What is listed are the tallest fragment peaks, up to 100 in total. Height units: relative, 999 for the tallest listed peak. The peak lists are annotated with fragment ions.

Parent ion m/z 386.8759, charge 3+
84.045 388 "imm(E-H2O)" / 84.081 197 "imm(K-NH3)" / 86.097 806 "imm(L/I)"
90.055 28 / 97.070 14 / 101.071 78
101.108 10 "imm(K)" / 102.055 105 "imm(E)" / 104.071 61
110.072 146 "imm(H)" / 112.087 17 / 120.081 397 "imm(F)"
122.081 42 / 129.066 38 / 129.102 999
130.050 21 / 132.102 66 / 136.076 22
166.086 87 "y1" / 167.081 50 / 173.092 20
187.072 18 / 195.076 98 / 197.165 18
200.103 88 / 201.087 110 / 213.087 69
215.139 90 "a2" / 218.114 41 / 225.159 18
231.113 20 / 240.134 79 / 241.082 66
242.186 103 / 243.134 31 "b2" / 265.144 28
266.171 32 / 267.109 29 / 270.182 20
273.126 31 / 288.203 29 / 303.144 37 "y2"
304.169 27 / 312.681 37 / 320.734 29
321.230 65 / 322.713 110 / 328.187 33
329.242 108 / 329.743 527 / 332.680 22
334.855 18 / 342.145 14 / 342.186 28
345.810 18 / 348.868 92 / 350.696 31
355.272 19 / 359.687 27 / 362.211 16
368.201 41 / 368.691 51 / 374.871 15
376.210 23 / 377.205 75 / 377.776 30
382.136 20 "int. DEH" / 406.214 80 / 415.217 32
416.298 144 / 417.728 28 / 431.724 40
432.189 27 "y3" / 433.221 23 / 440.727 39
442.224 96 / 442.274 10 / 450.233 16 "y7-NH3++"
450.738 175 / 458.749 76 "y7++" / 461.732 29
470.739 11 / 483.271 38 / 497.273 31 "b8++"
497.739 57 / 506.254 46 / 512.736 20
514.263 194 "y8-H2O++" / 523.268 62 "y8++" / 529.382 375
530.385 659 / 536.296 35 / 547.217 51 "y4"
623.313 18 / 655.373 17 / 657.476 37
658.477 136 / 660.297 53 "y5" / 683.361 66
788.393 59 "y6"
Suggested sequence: LEKKIDEHF (very high, 99%)
PTMs: none
Theoretical neutral mass: 1157.6081 Da
Mass error: -1.9 ppm
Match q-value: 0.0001
Observed mass: 1157.606 Da
Residues the ladder does not order: none

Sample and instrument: The sample under study is from Homo sapiens. The sample: strain: HMy2.C1R transfected with HLA-B*40:02; material: B lymphoblastoid cells; extract: HLA class I-bound peptides (W6/32 immunoaffinity, acid elution). The peptides were analyzed without enzymatic digestion. Recorded with HCD fragmentation (instrument: Q Exactive).